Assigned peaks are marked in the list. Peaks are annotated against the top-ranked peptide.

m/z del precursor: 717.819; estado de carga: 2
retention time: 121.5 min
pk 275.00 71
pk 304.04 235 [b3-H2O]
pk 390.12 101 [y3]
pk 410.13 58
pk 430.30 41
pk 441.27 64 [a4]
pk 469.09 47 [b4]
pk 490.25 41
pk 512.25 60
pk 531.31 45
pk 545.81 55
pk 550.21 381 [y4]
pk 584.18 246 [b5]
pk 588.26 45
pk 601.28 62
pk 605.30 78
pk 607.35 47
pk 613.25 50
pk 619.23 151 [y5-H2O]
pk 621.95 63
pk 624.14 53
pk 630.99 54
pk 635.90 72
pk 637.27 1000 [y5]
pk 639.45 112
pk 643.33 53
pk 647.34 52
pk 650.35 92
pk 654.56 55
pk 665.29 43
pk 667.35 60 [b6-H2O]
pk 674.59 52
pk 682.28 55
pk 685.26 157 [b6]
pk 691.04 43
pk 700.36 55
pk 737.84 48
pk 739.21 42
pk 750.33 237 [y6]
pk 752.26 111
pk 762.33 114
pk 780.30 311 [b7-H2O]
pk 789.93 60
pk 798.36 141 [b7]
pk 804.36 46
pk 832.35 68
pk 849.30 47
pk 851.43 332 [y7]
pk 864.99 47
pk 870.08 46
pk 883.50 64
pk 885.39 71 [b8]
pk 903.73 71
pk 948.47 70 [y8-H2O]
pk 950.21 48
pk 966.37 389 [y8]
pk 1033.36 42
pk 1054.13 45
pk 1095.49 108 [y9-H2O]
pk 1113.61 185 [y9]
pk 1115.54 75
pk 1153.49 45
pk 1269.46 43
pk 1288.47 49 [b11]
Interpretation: SSFFDTISC[Carbamidomethyl]DQK
Certainty: 99%
PTMs: carbamidomethylation on C9
Theoretical neutral mass: 1433.6133 Da
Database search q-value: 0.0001
Neutral mass: 1433.623 Da
Stretches of unproven order: S1-F3, D10-Q11

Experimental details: Species of origin: Leishmania donovani. Conditions of this sample: strain: HU3; material: promastigote cells; time: mid-logarithmic growth phase; medium: RPMI with 10% fetal bovine serum and hemin. Proteins were subjected to digestion with trypsin. Acquisition was done on LTQ Orbitrap Velos. The fragment scans are low resolution (about ±0.5 m/z).